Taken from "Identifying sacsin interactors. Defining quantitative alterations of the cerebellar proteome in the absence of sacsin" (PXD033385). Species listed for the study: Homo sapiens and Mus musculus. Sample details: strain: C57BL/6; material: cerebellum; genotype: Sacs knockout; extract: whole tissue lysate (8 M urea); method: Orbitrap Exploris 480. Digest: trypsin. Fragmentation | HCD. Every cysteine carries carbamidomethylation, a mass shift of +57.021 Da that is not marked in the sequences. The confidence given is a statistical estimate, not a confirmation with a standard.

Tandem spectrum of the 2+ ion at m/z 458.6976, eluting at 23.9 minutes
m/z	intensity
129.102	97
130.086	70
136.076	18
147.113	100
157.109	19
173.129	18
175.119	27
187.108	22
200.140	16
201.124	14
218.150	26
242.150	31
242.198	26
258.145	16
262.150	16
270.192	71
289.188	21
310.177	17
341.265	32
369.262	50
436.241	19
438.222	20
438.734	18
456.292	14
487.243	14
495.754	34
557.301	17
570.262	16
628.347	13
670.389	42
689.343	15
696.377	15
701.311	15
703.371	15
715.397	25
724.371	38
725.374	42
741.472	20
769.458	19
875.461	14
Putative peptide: NTMEMYK
P(correct): 98%
Mods: none | Theoretical neutral mass: 915.3830 Da | Precursor error: -2.6 ppm | Intensity explained: 29% | Bond coverage: 4 of 6 | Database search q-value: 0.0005 | Measured neutral mass: 915.381 Da | Stretches of unproven order: N1-T2, E4-M5
Explained peaks:
129.102	97	y1-H2O
130.086	70	y1-NH3
136.076	18	immonium Y
147.113	100	y1
157.109	19	n/a
173.129	18	n/a
175.119	27	n/a
187.108	22	n/a
200.140	16	n/a
201.124	14	n/a
218.150	26	n/a
242.150	31	n/a
242.198	26	n/a
258.145	16	n/a
262.150	16	n/a
270.192	71	n/a
289.188	21	n/a
310.177	17	y2
341.265	32	n/a
369.262	50	n/a
436.241	19	n/a
438.222	20	n/a
438.734	18	n/a
456.292	14	n/a
487.243	14	n/a
495.754	34	n/a
557.301	17	n/a
570.262	16	y4
628.347	13	n/a
670.389	42	n/a
689.343	15	n/a
696.377	15	n/a
701.311	15	y5
703.371	15	n/a
715.397	25	n/a
724.371	38	n/a
725.374	42	n/a
741.472	20	n/a
769.458	19	n/a
875.461	14	n/a